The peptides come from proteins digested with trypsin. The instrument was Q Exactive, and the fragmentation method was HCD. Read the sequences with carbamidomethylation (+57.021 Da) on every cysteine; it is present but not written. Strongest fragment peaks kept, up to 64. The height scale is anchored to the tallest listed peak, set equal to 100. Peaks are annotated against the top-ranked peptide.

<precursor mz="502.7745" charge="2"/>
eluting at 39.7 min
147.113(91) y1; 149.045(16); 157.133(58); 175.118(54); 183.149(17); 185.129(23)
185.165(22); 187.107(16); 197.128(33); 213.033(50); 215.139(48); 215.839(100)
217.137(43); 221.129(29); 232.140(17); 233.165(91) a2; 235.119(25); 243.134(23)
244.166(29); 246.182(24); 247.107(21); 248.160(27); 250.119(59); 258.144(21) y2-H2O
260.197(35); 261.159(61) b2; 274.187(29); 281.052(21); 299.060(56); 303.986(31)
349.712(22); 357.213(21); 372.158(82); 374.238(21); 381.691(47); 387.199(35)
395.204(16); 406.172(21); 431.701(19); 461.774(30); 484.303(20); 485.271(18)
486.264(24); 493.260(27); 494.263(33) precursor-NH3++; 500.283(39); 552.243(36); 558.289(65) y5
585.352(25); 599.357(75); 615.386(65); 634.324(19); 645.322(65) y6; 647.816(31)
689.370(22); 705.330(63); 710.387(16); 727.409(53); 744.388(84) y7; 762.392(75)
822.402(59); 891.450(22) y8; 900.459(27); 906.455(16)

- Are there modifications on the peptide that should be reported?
  Modifications to report: none.

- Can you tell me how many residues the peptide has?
  The peptide has 9 residues.

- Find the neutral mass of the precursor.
  1003.534 Da, calculated as (m/z − 1.00728) × 2.

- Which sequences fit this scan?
  LFVSPANEK 0.99